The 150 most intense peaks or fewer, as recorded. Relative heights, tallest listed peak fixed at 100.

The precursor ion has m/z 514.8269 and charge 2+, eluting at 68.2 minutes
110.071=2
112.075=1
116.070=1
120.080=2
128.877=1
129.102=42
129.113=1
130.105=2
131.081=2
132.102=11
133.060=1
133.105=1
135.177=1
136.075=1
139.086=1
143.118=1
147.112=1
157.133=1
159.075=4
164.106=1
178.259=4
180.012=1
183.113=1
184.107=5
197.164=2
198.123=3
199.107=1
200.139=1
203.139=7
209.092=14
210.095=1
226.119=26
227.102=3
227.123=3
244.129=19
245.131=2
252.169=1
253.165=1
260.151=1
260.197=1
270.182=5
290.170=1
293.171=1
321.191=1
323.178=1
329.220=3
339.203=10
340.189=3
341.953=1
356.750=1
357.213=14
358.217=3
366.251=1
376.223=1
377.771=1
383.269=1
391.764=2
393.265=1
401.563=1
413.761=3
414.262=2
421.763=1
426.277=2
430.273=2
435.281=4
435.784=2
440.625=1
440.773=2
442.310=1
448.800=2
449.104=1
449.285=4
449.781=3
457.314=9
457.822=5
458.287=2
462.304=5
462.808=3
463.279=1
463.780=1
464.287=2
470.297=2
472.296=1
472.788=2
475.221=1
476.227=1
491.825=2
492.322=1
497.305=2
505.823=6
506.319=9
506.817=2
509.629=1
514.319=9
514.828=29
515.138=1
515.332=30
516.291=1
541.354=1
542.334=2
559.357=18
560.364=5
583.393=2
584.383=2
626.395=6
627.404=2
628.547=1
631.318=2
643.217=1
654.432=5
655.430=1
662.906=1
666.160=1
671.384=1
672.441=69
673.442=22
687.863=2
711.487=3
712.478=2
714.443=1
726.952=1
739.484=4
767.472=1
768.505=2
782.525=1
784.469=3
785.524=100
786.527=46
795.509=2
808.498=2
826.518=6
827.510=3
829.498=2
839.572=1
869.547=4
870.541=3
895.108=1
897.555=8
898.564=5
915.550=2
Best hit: DKLIRISAL (99%)
Theoretical neutral mass: 1027.6390 Da | Precursor error: +0.3 ppm | Share of listed intensity explained: 69% | Neutral mass: 1027.639 Da
Ions assigned: imm. R 129.113 | int. SA-28 131.081 | y1 132.102 | y1+i 133.105 | int. SA 159.075 | y2 203.139 | b2-18 226.119 | b2-17 227.102 | b2-18+i 227.123 | b2 244.129 | b2+i 245.131 | y3 290.170 | a3 329.220 | b3-18 339.203 | b3-17 340.189 | b3 357.213 | b3+i 358.217 | y7^2 393.265 | b7^2 413.761 | b7^2+i 414.262 | y8-17^2 448.800 | b8^2 449.285 | y8^2 457.314 | b4 470.297 | precursor-18^2 505.823 | precursor^2 514.828 | precursor^2+i 515.332 | y5-17 542.334 | y5 559.357 | y5+i 560.364 | b5 626.395 | y6-18 654.432 | y6-18+i 655.430 | y6 672.441 | y6+i 673.442 | a6 711.487 | b6 739.484 | y7-17 768.505 | y7 785.524 | y7+i 786.527 | b7-18 808.498 | b7 826.518 | b8 897.555 | b8+i 898.564

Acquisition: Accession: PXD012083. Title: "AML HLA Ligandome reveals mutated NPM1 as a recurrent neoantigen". Biological source: Homo sapiens. Sample details: clinical group: acute myeloid leukemia; extract: HLA-bound peptides (immunoprecipitation). The peptides went into the measurement without being digested by a protease. Dissociation method: HCD.